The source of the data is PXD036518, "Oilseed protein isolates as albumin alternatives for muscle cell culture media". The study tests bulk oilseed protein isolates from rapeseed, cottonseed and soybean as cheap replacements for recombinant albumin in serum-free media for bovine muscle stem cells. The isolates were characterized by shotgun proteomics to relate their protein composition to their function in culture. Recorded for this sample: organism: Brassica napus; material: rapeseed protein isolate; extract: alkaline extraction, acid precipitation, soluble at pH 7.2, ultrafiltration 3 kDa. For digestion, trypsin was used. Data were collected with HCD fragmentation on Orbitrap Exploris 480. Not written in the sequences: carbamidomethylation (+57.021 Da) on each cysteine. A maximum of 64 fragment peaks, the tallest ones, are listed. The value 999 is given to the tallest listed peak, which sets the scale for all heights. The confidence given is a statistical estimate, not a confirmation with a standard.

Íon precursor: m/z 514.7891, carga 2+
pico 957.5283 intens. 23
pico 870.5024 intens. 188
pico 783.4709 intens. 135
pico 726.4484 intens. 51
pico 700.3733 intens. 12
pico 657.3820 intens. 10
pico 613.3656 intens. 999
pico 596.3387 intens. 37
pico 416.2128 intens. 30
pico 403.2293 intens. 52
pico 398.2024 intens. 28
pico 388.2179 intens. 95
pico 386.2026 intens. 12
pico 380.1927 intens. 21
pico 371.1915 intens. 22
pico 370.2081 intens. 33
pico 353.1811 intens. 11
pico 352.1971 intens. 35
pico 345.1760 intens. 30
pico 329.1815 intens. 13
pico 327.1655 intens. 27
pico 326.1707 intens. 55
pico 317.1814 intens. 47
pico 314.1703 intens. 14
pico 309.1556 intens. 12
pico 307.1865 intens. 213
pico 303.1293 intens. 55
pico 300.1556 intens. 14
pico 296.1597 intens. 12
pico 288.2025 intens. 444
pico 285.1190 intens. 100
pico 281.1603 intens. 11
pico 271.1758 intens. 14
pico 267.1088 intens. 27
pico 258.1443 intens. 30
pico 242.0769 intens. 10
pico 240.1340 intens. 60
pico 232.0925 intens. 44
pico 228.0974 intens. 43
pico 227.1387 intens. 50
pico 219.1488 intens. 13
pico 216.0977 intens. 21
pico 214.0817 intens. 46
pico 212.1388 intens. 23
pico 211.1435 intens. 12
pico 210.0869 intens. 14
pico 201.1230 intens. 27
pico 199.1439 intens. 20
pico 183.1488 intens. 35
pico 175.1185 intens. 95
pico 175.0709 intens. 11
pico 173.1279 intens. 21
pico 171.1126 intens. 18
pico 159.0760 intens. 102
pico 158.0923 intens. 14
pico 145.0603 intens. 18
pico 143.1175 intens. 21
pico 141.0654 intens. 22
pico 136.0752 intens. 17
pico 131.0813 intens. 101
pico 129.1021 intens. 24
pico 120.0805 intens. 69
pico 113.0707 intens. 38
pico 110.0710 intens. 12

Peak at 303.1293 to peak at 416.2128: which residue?
Taking the difference yields 113.0835, in agreement with leucine or isoleucine (L/I), residue mass 113.0841.

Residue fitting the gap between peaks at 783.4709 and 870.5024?
The gap comes to 87.0315. The residue that fits is serine (S), residue mass 87.0320.

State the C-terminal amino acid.
Arginine, written R.

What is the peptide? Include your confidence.
1. ASSGLPIDLR (99%)

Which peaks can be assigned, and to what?
175.1185: y1; 288.2025: y2; 403.2293: y3; 613.3656: y5; 307.1865: y5++; 726.4484: y6; 783.4709: y7; 870.5024: y8; 957.5283: y9; 159.0760: b2; 303.1293: b4; 416.2128: b5; 158.0923: y1-NH3; 271.1758: y2-NH3; 386.2026: y3-NH3; 596.3387: y5-NH3; 141.0654: b2-H2O; 228.0974: b3-H2O; 285.1190: b4-H2O; 398.2024: b5-H2O; 131.0813: a2; 388.2179: a5; 143.1175: internal GL-CO; 145.0603: internal SG; 171.1126: internal GL; 175.0709: internal SS; 183.1488: internal LP-CO; 211.1435: internal LP; 214.0817: internal SSG-H2O; 232.0925: internal SSG; 240.1340: internal SGL-H2O; 258.1443: internal SGL; 326.1707: internal PID; 345.1760: internal SSGL